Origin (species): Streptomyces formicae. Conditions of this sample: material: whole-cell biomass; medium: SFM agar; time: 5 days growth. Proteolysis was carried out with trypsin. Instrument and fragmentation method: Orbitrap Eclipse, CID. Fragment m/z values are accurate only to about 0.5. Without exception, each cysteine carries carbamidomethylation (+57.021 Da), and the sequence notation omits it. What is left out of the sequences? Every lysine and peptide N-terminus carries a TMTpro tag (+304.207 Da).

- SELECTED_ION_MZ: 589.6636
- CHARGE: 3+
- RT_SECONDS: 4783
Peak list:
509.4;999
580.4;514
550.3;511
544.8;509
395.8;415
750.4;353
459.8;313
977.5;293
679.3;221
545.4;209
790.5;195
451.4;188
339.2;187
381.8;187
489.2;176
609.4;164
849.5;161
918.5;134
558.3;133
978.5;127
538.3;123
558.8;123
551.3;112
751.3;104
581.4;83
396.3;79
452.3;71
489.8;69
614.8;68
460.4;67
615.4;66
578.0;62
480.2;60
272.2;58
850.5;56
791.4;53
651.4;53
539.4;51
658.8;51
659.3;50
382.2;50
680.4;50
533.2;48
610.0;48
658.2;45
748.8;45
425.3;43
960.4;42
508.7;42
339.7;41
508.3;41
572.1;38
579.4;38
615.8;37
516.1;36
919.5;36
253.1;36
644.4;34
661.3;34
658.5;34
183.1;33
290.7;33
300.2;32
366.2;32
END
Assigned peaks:
253.1,y_2 +PH
366.2,y_3 +L
550.3,y_5 +PS
679.3,y_6 +E
750.4,y_7 +A
849.5,y_8 +V
425.3,y_8(2+)
977.5,y_9 +Q
489.2,y_9(2+)
580.4,b_2 +FQ
339.2,b_3(2+) +P
790.5,b_4 +I
395.8,b_4(2+)
918.5,b_5 +Q
459.8,b_5(2+)
509.4,b_6(2+) +V
544.8,b_7(2+) +A
609.4,b_8(2+) +E
661.3,y_6-H2O
551.3,y_5 13C
581.4,b_2 13C
680.4,y_6 13C
751.3,y_7 13C
791.4,b_4 13C
850.5,y_8 13C
919.5,b_5 13C
978.5,y_9 13C
Likeliest peptide: FQPIQVAEPSLPH - 99%
Theoretical neutral mass: 1765.9688 Da
Error: +0.1 ppm
Intensity explained: 70%
Cleavages seen: 9 of 12
Observed mass: 1765.969 Da